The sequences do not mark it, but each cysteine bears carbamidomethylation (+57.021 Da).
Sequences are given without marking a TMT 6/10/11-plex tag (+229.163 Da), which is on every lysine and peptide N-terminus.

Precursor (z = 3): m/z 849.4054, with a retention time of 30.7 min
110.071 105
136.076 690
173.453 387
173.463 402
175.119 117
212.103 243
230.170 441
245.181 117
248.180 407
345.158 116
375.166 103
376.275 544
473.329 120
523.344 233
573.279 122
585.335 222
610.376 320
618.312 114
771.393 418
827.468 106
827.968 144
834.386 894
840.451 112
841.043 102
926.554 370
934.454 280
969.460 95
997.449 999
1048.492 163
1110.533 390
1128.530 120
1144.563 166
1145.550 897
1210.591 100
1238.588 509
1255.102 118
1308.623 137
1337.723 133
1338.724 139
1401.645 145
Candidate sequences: unassigned

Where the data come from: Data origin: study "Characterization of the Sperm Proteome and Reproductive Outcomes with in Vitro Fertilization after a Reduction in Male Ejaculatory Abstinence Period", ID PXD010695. Taxon: Homo sapiens. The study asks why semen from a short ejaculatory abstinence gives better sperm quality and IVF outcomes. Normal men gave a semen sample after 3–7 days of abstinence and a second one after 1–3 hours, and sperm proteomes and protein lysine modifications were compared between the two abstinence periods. Recorded for this sample: material: sperm from semen; clinical group: normal. Cleavage enzyme: trypsin. Fragmentation by HCD; spectra measured on Orbitrap Fusion.